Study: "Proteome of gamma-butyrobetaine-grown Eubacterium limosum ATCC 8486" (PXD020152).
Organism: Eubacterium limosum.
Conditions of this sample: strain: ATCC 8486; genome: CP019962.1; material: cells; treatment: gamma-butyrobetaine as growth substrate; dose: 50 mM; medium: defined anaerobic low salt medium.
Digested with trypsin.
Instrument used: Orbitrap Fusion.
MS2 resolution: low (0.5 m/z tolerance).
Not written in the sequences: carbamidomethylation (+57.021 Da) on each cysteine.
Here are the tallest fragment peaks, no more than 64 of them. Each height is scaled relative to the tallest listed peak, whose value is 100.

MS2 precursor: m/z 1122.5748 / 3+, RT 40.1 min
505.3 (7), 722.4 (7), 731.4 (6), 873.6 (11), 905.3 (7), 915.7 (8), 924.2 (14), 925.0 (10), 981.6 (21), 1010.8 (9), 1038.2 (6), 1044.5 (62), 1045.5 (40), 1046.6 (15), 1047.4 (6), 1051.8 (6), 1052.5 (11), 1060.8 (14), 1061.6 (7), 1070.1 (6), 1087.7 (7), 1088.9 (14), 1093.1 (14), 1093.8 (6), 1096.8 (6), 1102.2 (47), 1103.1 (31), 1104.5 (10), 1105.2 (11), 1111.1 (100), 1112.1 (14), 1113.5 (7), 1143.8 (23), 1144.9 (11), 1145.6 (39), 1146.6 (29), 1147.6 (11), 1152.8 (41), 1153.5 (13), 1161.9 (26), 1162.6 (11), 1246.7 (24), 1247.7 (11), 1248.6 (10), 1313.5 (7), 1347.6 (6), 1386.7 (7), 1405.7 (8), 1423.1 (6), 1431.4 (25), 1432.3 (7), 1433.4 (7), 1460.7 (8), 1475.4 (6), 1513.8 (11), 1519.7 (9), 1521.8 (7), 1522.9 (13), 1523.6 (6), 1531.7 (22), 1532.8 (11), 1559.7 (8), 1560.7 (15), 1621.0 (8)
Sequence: VGQITDFDKLTLEVWTDGTTTPEEALSLSAK (highly likely, 90%)
PTMs: none
Calculated monoisotopic mass: 3364.6926 Da
Error: +3.0 ppm
Explained intensity: 60%
Neutral mass: 3364.703 Da
Annotation:
- b(20)^2, 1111.1
- y(10), 1044.5
- b(20)-H2O^2, 1102.2
- b(21)-H2O^2, 1152.8
- y(10)+i, 1045.5
- y(11), 1145.6
- y(11)+i, 1146.6
- b(21)^2, 1161.9
- b(26)^2, 1431.4
- y(12), 1246.7
- b(28)^2 or a(14), 1531.7
- b(17)^2, 981.6
- b(16)^2, 924.2
- b(19)^2, 1060.8
- y(12)+i, 1247.7
- b(15)^2, 873.6
- y(15), 1519.7
- y(16), 1621.0
- b(13), 1460.7
- b(14), 1559.7
- y(14)-H2O, 1386.7
- b(12)-H2O, 1313.5
- y(5), 505.3
- y(13), 1347.6